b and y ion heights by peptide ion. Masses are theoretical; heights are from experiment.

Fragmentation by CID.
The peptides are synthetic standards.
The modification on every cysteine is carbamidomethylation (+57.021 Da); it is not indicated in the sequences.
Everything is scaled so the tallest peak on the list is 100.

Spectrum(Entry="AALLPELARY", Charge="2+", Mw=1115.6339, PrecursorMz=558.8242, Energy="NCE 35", ms2=[
    (182.081, 5, "y1+"),
    (256.166, 21, "b3+"),
    (338.182, 3, "y2+"),
    (369.250, 27, "b4+"),
    (374.703, 7, "y6++"),
    (409.219, 4, "y3+"),
    (431.245, 6, "y7++"),
    (466.302, 2, "b5+"),
    (468.287, 23, "b9++"),
    (487.787, 6, "y8++"),
    (522.303, 3, "y4+"),
    (523.306, 3, "y9++"),
    (595.345, 2, "b6+"),
    (651.346, 2, "y5+"),
    (708.429, 4, "b7+"),
    (748.399, 100, "y6+"),
    (779.466, 4, "b8+"),
    (861.483, 6, "y7+"),
    (935.567, 11, "b9+"),
    (974.567, 2, "y8+")
])

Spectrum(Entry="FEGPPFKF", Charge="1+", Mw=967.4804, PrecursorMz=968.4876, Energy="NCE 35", ms2=[
    (294.181, 2, "y2+"),
    (334.140, 1, "b3+"),
    (431.193, 1, "b4+"),
    (528.245, 4, "b5+"),
    (538.302, 9, "y4+"),
    (635.355, 45, "y5+"),
    (675.314, 30, "b6+"),
    (692.377, 100, "y6+"),
    (803.409, 35, "b7+"),
    (821.419, 11, "y7+")
])

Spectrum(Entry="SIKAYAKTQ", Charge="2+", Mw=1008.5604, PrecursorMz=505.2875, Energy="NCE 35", ms2=[
    (147.076, 5, "y1+"),
    (201.123, 5, "b2+"),
    (248.124, 8, "y2+"),
    (329.218, 5, "b3+"),
    (341.182, 5, "y6++"),
    (376.219, 8, "y3+"),
    (400.255, 21, "b4+"),
    (405.229, 100, "y7++"),
    (432.253, 16, "b8++"),
    (447.256, 37, "y4+"),
    (461.771, 11, "y8++"),
    (563.319, 11, "b5+"),
    (610.320, 32, "y5+"),
    (634.356, 13, "b6+"),
    (681.357, 47, "y6+"),
    (762.451, 24, "b7+"),
    (809.452, 13, "y7+"),
    (863.499, 16, "b8+")
])

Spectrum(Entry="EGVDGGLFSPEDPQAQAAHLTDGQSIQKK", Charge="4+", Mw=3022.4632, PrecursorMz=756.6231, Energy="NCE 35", ms2=[
    (394.735, 2, "y7++"),
    (401.167, 1, "b4+"),
    (452.248, 1, "y8++"),
    (559.314, 1, "y10++"),
    (607.659, 31, "y17+++"),
    (628.294, 8, "b7+"),
    (646.001, 8, "y18+++"),
    (663.362, 3, "y12++"),
    (689.015, 4, "y19+++"),
    (698.881, 6, "y13++"),
    (721.366, 100, "y20+++"),
    (731.441, 3, "y6+"),
    (775.362, 4, "b8+"),
    (788.462, 3, "y7+"),
    (798.429, 9, "y15++"),
    (799.400, 66, "y22+++"),
    (837.094, 10, "y23+++"),
    (856.101, 12, "y24+++"),
    (862.394, 6, "b9+"),
    (875.109, 22, "y25+++"),
    (903.489, 1, "y8+"),
    (910.984, 40, "y17++"),
    (913.451, 23, "y26+++"),
    (946.474, 2, "y27+++"),
    (959.447, 1, "b10+"),
    (968.498, 11, "y18++"),
    (1033.019, 4, "y19++"),
    (1081.545, 23, "y20++"),
    (1088.490, 2, "b11+"),
    (1118.511, 2, "b22++"),
    (1125.062, 9, "y21++"),
    (1198.596, 3, "y22++"),
    (1203.516, 5, "b12+")
])

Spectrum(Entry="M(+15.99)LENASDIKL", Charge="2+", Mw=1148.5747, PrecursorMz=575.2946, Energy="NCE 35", ms2=[
    (260.197, 60, "y2+"),
    (261.127, 33, "b2+"),
    (288.174, 3, "y5++"),
    (373.281, 48, "y3+"),
    (390.169, 26, "b3+"),
    (445.235, 2, "y8++"),
    (488.308, 23, "y4+"),
    (501.777, 3, "y9++"),
    (504.212, 14, "b4+"),
    (509.747, 48, "b9++"),
    (646.377, 16, "y6+"),
    (662.281, 8, "b6+"),
    (760.420, 43, "y7+"),
    (777.308, 40, "b7+"),
    (889.463, 64, "y8+"),
    (890.392, 100, "b8+"),
    (1002.547, 5, "y9+"),
    (1018.487, 4, "b9+")
])

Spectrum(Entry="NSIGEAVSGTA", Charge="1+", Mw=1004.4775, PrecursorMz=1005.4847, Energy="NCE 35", ms2=[
    (315.166, 3, "b3+"),
    (335.156, 2, "y4+"),
    (372.188, 2, "b4+"),
    (434.225, 6, "y5+"),
    (501.230, 6, "b5+"),
    (505.262, 7, "y6+"),
    (572.267, 17, "b6+"),
    (634.304, 6, "y7+"),
    (671.336, 67, "b7+"),
    (691.326, 30, "y8+"),
    (758.368, 28, "b8+"),
    (804.410, 26, "y9+"),
    (815.389, 23, "b9+"),
    (891.442, 10, "y10+"),
    (916.437, 100, "b10+")
])

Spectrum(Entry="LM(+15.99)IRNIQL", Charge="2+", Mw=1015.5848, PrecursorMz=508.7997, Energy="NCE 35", ms2=[
    (260.160, 6, "y2+"),
    (261.127, 6, "b2+"),
    (373.245, 1, "y3+"),
    (374.211, 3, "b3+"),
    (379.223, 8, "b6++"),
    (443.252, 100, "b7++"),
    (452.258, 6, "y7++"),
    (487.287, 3, "y4+"),
    (530.312, 2, "b4+"),
    (643.389, 4, "y5+"),
    (644.355, 4, "b5+"),
    (756.473, 11, "y6+"),
    (757.439, 26, "b6+"),
    (885.497, 10, "b7+")
])